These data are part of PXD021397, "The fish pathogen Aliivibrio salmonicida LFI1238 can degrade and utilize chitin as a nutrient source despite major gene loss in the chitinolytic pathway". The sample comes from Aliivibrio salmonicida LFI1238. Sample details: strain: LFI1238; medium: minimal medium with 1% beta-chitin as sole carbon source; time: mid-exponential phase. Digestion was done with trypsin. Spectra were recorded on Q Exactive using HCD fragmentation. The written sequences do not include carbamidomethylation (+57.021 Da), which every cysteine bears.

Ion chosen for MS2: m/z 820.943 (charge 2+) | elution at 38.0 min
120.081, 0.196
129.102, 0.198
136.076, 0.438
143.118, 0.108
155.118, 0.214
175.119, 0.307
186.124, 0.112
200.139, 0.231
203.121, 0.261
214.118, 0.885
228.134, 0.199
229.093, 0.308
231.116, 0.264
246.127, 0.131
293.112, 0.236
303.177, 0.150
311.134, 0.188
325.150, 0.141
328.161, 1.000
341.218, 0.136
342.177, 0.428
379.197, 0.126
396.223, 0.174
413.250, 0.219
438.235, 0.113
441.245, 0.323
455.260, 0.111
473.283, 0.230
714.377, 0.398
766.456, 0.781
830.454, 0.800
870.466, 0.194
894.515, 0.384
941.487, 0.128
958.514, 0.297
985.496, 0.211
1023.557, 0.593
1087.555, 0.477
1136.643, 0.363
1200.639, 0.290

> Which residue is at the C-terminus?
R, that is, arginine.

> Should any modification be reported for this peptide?
Yes, it is modified: oxidation on M10.

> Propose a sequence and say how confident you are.
VNNLLEQPLM[Oxidation]GIQR - almost certain, 99%

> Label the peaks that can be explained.
- y1, 175.12
- a2, 186.12
- internal-NL-28, 200.14
- b2, 214.12
- internal-NL, 228.13
- internal-NN, 229.09
- y2, 303.18
- b3-17, 311.13
- b3, 328.16
- internal-NLL, 341.22
- internal-NNL, 342.18
- a4, 413.25
- b4, 441.25
- internal-NNLL, 455.26
- y4, 473.28
- y7-64, 766.46
- y7, 830.45
- y8-64, 894.52
- y8-17, 941.49
- y8, 958.51
- y9-64, 1023.56
- y9, 1087.56
- y10-64, 1136.64
- y10, 1200.64

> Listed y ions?
y1, y2, y4, y7, y8, y9 and y10.

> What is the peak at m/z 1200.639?
You are looking at y10 at m/z 1200.639, which corresponds to the last 10 residues (LEQPLMGIQR), charge 1+.

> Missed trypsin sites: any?
Missed sites: 0.

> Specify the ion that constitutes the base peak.
That peak, m/z 328.161, is b3: the first 3 residues (VNN), charge 1+.